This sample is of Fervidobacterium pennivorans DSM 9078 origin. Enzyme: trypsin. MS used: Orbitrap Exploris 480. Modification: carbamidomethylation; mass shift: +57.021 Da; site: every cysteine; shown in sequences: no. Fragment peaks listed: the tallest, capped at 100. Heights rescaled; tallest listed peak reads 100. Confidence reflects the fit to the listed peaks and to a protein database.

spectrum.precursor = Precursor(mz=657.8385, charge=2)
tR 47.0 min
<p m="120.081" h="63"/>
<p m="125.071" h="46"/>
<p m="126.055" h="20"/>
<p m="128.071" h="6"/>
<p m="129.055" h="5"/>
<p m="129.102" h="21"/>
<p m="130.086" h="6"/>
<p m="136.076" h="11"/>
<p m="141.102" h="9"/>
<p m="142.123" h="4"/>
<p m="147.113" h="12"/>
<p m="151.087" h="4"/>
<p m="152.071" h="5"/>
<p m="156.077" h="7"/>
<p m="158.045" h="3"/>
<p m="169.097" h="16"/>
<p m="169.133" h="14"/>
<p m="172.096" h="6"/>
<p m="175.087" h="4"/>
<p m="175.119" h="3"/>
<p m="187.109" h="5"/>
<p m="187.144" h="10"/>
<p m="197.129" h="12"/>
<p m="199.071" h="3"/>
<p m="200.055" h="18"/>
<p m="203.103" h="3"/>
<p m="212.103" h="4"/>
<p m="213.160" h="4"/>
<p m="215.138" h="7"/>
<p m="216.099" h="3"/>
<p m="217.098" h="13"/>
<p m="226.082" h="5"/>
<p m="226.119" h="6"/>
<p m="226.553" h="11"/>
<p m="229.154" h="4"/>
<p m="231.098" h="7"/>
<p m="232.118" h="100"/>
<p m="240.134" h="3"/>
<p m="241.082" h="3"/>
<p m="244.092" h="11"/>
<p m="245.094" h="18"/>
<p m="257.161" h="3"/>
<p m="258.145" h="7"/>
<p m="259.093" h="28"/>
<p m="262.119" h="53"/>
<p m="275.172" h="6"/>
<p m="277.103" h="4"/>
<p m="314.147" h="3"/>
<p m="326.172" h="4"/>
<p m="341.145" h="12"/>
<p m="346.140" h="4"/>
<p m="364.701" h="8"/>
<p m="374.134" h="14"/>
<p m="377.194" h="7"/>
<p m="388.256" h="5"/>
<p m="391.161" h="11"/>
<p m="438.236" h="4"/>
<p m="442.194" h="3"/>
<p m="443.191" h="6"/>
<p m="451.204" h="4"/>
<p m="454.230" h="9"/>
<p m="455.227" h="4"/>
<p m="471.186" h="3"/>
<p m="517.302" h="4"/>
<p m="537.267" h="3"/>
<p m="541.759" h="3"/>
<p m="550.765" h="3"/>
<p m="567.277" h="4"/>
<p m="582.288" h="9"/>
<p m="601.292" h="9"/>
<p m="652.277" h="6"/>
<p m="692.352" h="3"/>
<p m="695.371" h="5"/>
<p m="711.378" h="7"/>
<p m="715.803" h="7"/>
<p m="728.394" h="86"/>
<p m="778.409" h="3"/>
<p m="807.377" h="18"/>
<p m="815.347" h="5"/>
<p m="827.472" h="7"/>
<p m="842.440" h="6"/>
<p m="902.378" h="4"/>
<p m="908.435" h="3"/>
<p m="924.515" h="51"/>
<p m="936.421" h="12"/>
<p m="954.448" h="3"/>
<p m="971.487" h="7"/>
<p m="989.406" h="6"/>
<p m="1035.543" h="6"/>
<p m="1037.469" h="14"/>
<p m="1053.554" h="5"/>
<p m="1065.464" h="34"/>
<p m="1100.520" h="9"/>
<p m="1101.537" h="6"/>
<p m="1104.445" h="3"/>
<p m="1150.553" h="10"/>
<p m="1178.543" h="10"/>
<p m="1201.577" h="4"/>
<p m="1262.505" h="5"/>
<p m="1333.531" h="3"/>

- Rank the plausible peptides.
  * FNEPVPNELQK, probability 99%

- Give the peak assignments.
  120.081: imm F, 129.102: y1-H2O, 130.086: y1-NH3, 147.113: y1, 245.094: b2-NH3, 257.161: y2-H2O, 258.145: y2-NH3, 262.119: b2, 275.172: y2, 326.172: internal EPV, 341.145: internal NEP, 364.701: y6++, 374.134: b3-NH3, 388.256: y3, 391.161: b3, 454.230: internal PNEL, 471.186: b4-NH3, 517.302: y4, 537.267: internal PVPNE, 582.288: internal PNELQ, 728.394: y6, 827.472: y7, 924.515: y8, 1035.543: y9-H2O, 1053.554: y9, 1150.553: b10-H2O

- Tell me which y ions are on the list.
  y1, y2, y3, y4, y6, y7, y8 and y9.

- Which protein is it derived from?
  C-terminal processing peptidase (Ferpe_1946, H9UEQ2), residues 209 to 219.

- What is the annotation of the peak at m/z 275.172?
  The ion observed at m/z 275.172 is y2. It represents the last 2 residues (QK), charge 1+.